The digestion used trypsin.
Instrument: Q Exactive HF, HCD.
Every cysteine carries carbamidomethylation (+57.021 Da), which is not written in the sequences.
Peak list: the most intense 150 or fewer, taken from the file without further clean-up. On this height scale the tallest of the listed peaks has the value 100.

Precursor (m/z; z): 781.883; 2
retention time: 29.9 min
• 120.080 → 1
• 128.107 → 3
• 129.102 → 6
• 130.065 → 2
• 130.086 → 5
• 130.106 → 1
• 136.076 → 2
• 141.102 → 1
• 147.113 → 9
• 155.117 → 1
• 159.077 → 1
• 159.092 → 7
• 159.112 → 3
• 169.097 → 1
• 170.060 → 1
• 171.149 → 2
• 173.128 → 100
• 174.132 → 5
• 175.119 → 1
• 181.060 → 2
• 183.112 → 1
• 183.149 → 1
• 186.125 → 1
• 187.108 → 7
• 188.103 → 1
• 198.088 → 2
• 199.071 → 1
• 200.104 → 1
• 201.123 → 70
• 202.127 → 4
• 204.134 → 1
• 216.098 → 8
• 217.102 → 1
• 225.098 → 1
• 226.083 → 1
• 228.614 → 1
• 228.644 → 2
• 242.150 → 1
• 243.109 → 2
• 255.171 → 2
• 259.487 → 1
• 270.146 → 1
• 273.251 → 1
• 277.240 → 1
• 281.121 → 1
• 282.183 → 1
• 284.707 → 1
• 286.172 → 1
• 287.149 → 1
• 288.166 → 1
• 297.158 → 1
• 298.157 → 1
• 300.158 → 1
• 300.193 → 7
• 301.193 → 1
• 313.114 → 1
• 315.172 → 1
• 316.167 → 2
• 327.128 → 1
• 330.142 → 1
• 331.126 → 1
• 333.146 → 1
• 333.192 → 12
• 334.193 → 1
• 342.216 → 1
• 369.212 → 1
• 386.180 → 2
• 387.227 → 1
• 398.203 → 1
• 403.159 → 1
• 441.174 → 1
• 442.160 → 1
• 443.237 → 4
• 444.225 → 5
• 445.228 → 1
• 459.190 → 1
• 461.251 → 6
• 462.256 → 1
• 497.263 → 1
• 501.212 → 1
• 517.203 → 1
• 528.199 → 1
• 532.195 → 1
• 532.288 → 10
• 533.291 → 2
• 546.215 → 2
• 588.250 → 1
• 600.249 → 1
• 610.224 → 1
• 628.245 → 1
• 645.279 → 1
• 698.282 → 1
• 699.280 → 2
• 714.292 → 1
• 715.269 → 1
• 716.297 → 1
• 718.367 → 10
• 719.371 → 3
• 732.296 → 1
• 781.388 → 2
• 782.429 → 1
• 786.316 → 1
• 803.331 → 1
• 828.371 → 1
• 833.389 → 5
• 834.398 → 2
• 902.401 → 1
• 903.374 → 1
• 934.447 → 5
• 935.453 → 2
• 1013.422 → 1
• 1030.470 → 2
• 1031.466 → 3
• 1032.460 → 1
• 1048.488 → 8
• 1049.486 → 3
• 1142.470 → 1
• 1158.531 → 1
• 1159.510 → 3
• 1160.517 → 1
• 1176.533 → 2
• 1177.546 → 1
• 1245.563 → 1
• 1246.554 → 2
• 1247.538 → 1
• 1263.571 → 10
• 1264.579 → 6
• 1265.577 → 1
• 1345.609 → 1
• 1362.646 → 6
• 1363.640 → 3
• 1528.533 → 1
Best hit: TVVSQNTDWAQWK (high, 99%)
Chemical formula: C70H103N19O22
Calculated monoisotopic mass: 1561.7525 Da
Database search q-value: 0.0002
Observed mass: 1561.751 Da
Fragment matches: 129.10 [y1-H2O] | 130.09 [y1-NH3] | 130.11 [y1-H2O iso1] | 147.11 [y1] | 159.09 [imm W] | 159.11 [VS-CO internal] | 169.10 [VS-H2O internal] | 173.13 [a2] | 174.13 [a2 iso1] | 183.11 [b2-H2O] | 187.11 [VS internal] | 188.10 [SQ-CO internal] | 198.09 [SQ-H2O internal] | 200.10 [AQ internal] | 201.12 [b2] | 202.13 [b2 iso1] | 216.10 [SQ internal] | 217.10 [SQ internal iso1] | 243.11 [QN internal] | 282.18 [b3-H2O] | 300.19 [b3] | 301.19 [b3 iso1] | 313.11 [NTD-H2O internal] | 316.17 [y2-NH3] | 330.14 [SQN internal] | 331.13 [NTD internal] | 333.19 [y2] | 334.19 [y2 iso1] | 369.21 [b4-H2O] | 386.18 [WAQ internal] | 387.23 [b4] | 403.16 [TDW internal] | 443.24 [y3-H2O] | 444.23 [y3-NH3] | 445.23 [y3-NH3 iso1] | 461.25 [y3] | 462.26 [y3 iso1] | 501.21 [DWAQ internal] | 517.20 [NTDW internal] | 532.29 [y4] | 533.29 [y4 iso1] | 718.37 [y5] | 719.37 [y5 iso1] | 828.37 [b8-NH3] | 833.39 [y6] | 834.40 [y6 iso1] | 934.45 [y7] | 935.45 [y7 iso1] | 1030.47 [y8-H2O] | 1048.49 [y8] | 1049.49 [y8 iso1] | 1158.53 [y9-H2O] | 1159.51 [y9-NH3] | 1160.52 [y9-NH3 iso1] | 1176.53 [y9] | 1177.55 [y9 iso1] | 1245.56 [y10-H2O] | 1246.55 [y10-NH3] | 1263.57 [y10] | 1264.58 [y10 iso1] | 1265.58 [y10 iso2] | 1345.61 [y11-NH3] | 1362.65 [y11] | 1363.64 [y11 iso1]